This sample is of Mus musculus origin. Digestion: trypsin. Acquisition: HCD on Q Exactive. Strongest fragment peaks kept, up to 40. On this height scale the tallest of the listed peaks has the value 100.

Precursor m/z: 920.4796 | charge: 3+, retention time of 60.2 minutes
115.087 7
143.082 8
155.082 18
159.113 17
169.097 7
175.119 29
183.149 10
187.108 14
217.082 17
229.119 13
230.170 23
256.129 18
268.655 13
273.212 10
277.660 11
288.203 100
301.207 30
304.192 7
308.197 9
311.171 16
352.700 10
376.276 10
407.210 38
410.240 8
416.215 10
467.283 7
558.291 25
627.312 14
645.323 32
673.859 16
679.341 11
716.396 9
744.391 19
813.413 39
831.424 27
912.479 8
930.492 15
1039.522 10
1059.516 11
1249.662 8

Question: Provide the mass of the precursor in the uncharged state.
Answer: It is 2758.417 Da, since (m/z − 1.00728) × 3 gives that value.

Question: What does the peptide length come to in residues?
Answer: A total of 23 residues.

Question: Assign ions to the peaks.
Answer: 155.082 PG internal | 159.113 SV-CO internal | 169.097 SV-H2O internal | 175.119 y1 | 187.108 SV internal | 217.082 DT internal | 229.119 LD internal | 230.170 cleaved tag | 256.129 TPG internal | 273.212 a1 | 288.203 y2 | 301.207 b1 | 308.197 PPI internal | 558.291 b3 | 627.312 b4-H2O | 645.323 b4 | 673.859 y11++ | 679.341 y5 | 716.396 a5 | 744.391 b5 | 813.413 b6-H2O | 831.424 b6 | 912.479 b7-H2O | 930.492 b7 | 1039.522 y8 | 1249.662 y10

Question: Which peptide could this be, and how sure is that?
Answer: [+229.1629]-APC[+57.0215]SVSVLDTPGPPINFVFEDIR (prob. 99%)

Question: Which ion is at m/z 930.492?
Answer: The ion at m/z 930.492 is b7, corresponding to the first 7 residues (APCSVSV), charge 1+.

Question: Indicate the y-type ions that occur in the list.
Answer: y1, y2, y5, y8, y10 and y11.

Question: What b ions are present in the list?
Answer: b1, b3, b4, b5, b6 and b7.

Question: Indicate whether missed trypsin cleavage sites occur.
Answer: Missed sites: 0.